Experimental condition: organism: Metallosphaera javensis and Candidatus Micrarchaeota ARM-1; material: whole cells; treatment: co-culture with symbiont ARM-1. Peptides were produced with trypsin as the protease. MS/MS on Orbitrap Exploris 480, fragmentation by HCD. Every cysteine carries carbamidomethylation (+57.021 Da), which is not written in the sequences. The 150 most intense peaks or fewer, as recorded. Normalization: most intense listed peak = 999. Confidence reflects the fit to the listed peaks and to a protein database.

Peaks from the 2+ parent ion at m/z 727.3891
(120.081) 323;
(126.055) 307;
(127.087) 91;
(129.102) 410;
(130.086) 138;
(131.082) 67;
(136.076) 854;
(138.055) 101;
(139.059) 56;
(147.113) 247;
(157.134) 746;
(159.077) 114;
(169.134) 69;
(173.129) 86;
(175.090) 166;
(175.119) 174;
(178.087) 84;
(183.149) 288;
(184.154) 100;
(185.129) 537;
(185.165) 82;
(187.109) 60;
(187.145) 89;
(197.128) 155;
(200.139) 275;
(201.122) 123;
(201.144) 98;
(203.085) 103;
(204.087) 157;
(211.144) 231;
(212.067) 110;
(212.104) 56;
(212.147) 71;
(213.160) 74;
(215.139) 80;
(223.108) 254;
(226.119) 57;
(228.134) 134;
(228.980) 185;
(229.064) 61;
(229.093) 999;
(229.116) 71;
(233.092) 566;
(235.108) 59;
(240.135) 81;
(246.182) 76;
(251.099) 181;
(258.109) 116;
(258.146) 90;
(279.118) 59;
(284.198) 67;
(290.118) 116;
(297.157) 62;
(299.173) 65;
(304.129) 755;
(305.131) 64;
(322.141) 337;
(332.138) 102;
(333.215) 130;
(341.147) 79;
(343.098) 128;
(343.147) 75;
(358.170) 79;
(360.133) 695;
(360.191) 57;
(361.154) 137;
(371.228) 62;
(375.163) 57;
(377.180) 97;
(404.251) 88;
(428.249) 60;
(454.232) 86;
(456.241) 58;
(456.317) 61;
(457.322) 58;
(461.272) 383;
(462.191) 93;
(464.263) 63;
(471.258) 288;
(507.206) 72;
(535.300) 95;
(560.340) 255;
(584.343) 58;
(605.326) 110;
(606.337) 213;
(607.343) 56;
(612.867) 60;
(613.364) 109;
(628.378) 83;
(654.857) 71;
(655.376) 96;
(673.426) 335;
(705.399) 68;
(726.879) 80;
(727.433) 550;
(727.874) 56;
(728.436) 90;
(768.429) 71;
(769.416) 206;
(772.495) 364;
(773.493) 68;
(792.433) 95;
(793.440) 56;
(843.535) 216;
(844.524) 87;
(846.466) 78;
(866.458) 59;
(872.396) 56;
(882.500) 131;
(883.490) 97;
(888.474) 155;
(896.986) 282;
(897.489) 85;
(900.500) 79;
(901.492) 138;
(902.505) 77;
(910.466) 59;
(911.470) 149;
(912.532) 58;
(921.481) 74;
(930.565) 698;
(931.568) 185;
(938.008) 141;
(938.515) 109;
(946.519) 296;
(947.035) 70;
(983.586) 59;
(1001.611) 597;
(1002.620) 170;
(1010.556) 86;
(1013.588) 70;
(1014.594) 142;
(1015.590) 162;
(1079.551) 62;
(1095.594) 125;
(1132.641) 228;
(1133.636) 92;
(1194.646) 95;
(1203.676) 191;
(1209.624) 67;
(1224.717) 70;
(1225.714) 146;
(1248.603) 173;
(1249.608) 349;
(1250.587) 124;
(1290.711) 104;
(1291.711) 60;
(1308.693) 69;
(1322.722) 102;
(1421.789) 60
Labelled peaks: 147.113 y_1; 246.182 y_2; 333.215 y_3; 404.251 y_4; 461.272 y_5; 560.340 y_6; 673.426 y_7; 772.495 y_8; 843.535 y_9; 930.565 y_10; 1132.641 y_12; 1203.676 y_13; 1290.711 y_14; 322.141 b_3; 129.102 y_1-H2O; 130.086 y_1-NH3; 983.586 y_11-H2O; 233.092 b_2-H2O; 304.129 b_3-H2O; 223.108 a_2; 228.134 VGA internal; 240.135 SAV-H2O internal; 258.146 SAV internal; 284.198 AVL internal; 290.118 SAM internal; 361.154 SAMA internal; 371.228 SAVL internal; 136.076 imm Y; 305.131 b_3-H2O isotope; 773.493 y_8 isotope; 931.568 y_10 isotope; 1133.636 y_12 isotope; 1291.711 y_14 isotope
Best hit: YSAMASAVLVGASVK, 99%
Modified residues: none; Theoretical neutral mass: 1452.7647 Da; Explained intensity: 32%; Backbone bonds with an ion: 13 of 14; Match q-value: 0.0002